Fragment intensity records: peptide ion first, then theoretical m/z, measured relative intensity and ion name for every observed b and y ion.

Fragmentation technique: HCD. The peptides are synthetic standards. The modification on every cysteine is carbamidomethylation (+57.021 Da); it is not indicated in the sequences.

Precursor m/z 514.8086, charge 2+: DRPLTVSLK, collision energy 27
{147.113, 28} (y1)
{260.197, 11} (y2)
{272.135, 10} (b2)
{292.164, 1} (b5^2+)
{341.698, 1} (b6^2+)
{347.229, 10} (y3)
{379.245, 3} (y7^2+)
{385.214, 6} (b7^2+)
{441.756, 1} (b8^2+)
{446.297, 2} (y4)
{457.295, 100} (y8^2+)
{482.272, 2} (b4)
{547.345, 2} (y5)
{583.320, 5} (b5)
{682.388, 11} (b6)
{757.482, 13} (y7)
{769.420, 20} (b7)
{882.504, 24} (b8)

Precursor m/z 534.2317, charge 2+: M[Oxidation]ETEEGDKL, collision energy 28
{132.102, 11} (y1)
{260.197, 20} (y2)
{277.085, 52} (b2)
{375.224, 5} (y3)
{378.133, 14} (b3)
{396.193, 2} (y7^2+)
{432.245, 40} (y4)
{468.684, 5} (b8^2+)
{507.176, 6} (b4)
{561.288, 28} (y5)
{636.218, 8} (b5)
{690.330, 33} (y6)
{693.240, 3} (b6)
{791.378, 100} (y7)
{808.267, 14} (b7)
{920.421, 20} (y8)
{936.362, 4} (b8)

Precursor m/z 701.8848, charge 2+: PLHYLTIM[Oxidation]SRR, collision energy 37
{175.119, 100} (y1)
{211.144, 7} (b2)
{331.220, 4} (y2)
{348.203, 55} (b3)
{418.252, 7} (y3)
{511.266, 21} (b4)
{596.816, 14} (y9^2+)
{624.350, 9} (b5)
{725.398, 11} (b6)
{779.419, 6} (y6)
{892.503, 5} (y7)

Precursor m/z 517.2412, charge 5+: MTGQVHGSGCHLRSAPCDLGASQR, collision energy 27
{175.119, 2} (y1)
{231.127, 1} (y4^2+)
{233.095, 4} (b2)
{303.178, 1} (y2)
{316.180, 3} (y6^2+)
{390.210, 13} (y3)
{418.175, 2} (b4)
{461.247, 12} (y4)
{502.235, 2} (y9^2+)
{517.244, 48} (b5)
{518.268, 100} (y5)
{523.263, 1} (y14^3+)
{527.245, 5} (b15^3+)
{559.596, 1} (b16^3+)
{612.940, 2} (b17^3+)
{631.352, 8} (y6)
{651.282, 35} (b18^3+)
{689.318, 2} (y19^3+)
{746.379, 5} (y7)
{790.364, 3} (b15^2+)
{976.420, 2} (b18^2+)

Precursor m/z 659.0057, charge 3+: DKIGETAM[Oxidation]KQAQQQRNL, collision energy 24
{244.129, 4} (b2)
{246.145, 1} (y2)
{357.213, 3} (b3)
{402.246, 1} (y3)
{414.235, 1} (b4)
{493.262, 1} (y8^2+)
{530.305, 1} (y4)
{543.277, 1} (b5)
{557.310, 1} (y9^2+)
{559.779, 1} (b10^2+)
{595.298, 1} (b11^2+)
{630.828, 1} (y10^2+)
{644.325, 1} (b6)
{658.363, 3} (y5)
{659.327, 100} (b12^2+)
{666.346, 1} (y11^2+)
{715.362, 1} (b7)
{716.870, 2} (y12^2+)
{723.356, 1} (b13^2+)
{781.391, 1} (y13^2+)
{786.422, 1} (y6)
{809.902, 11} (y14^2+)
{857.459, 1} (y7)
{862.398, 1} (b8)
{865.436, 1} (b15^2+)
{866.444, 8} (y15^2+)
{922.458, 1} (b16^2+)
{985.517, 1} (y8)
{990.492, 1} (b9)
{1113.612, 1} (y9)